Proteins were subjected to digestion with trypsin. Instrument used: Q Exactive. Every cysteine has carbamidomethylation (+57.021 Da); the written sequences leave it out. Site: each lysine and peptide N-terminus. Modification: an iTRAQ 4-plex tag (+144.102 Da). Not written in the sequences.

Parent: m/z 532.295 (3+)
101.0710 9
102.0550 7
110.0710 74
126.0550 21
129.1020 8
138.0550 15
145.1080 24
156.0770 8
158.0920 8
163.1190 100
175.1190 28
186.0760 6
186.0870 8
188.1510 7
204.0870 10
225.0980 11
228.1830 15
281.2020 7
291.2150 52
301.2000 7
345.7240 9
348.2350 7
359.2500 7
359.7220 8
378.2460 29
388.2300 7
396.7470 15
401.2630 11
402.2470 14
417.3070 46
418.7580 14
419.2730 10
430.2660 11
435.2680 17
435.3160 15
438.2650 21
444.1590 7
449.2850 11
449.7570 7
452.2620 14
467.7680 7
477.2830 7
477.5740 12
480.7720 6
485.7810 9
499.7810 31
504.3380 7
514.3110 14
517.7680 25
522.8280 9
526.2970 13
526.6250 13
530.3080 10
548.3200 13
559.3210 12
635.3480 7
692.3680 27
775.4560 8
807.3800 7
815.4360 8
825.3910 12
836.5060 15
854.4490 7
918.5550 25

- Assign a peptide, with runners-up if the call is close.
  KATEGQGSEQK (prob. 99%)

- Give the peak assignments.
  101.07 -> Imm-Q, 102.06 -> Imm-E, 145.11 -> intact tag, 291.22 -> y1, 359.72 -> b4²⁺, 388.23 -> b5²⁺, 401.26 -> y2-H2O, 402.25 -> y2-NH3, 417.31 -> b1, 419.27 -> y2, 452.26 -> b6²⁺, 480.77 -> b7²⁺, 526.30 -> precursor-H2O³⁺, 526.63 -> precursor-NH3³⁺, 530.31 -> y3-H2O, 548.32 -> y3, 635.35 -> y4, 692.37 -> y5, 775.46 -> b5

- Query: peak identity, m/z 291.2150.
  The ion observed at m/z 291.2150 is y1. It represents the last residue (K), charge 1+.